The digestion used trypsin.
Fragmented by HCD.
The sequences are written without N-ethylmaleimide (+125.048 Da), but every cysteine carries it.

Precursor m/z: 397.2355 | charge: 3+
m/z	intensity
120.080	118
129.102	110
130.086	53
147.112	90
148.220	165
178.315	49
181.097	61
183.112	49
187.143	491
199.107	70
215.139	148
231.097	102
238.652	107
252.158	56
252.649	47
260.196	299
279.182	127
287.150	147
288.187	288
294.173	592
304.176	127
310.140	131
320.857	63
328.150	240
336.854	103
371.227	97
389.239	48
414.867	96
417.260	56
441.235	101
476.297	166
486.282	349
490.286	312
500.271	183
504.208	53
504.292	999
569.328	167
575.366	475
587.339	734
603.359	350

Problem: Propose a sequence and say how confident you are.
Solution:
  FRLSVPTELK (secure, 99%)

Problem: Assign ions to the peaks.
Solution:
* 120.08 = F immonium
* 129.10 = y1-18
* 130.09 = y1-17
* 147.11 = y1
* 181.10 = internal-PT-18
* 199.11 = internal-PT
* 231.10 = internal-TE
* 252.65 = b4(2+)
* 260.20 = y2
* 287.15 = b2-17
* 294.17 = y5(2+)
* 304.18 = b2
* 310.14 = internal-PTE-18
* 328.15 = internal-PTE
* 371.23 = y3-18
* 389.24 = y3
* 417.26 = b3
* 441.24 = internal-PTEL
* 476.30 = a4
* 486.28 = b4-18
* 490.29 = y4
* 504.29 = b4
* 569.33 = y5-18
* 575.37 = a5
* 587.34 = y5
* 603.36 = b5